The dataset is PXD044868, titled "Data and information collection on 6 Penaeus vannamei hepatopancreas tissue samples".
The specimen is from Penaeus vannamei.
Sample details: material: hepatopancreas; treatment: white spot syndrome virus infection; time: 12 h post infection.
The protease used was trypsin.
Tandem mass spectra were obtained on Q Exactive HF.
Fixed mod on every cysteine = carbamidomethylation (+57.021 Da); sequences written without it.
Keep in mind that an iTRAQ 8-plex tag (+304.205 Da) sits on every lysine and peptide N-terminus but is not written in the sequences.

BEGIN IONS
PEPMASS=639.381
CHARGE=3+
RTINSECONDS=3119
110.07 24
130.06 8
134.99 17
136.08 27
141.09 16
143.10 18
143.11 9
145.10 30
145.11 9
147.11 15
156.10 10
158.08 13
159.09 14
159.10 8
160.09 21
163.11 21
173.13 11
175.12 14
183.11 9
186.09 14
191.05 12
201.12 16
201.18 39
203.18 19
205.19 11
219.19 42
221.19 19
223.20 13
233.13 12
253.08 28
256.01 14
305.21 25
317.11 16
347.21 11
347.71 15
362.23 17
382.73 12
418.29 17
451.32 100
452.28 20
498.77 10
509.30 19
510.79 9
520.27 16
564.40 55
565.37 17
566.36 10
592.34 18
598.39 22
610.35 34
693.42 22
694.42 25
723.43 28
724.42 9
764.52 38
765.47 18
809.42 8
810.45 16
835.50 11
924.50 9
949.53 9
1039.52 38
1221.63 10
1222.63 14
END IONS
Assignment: GFTISNDISLLK (0.50) or GFTLSNDISLLK (0.50)
The sequence fits with Ile and with Leu.
Neutral mass: 1915.121 Da
Peak assignments for the leading candidate:
| m/z | ion |
|---|---|
| 451.32 | y1 |
| 564.40 | y2 |
| 764.52 | y4 |
| 362.23 | b1 |
| 509.30 | b2 |
| 610.35 | b3 |
| 723.43 | b4 |
| 810.45 | b5 |
| 924.50 | b6 |
| 1039.52 | b7 |
| 592.34 | b3-H2O |
| 1221.63 | b9-H2O |
| 1222.63 | b9-NH3 |
| 317.11 | SND internal |
| 305.21 | cleaved tag |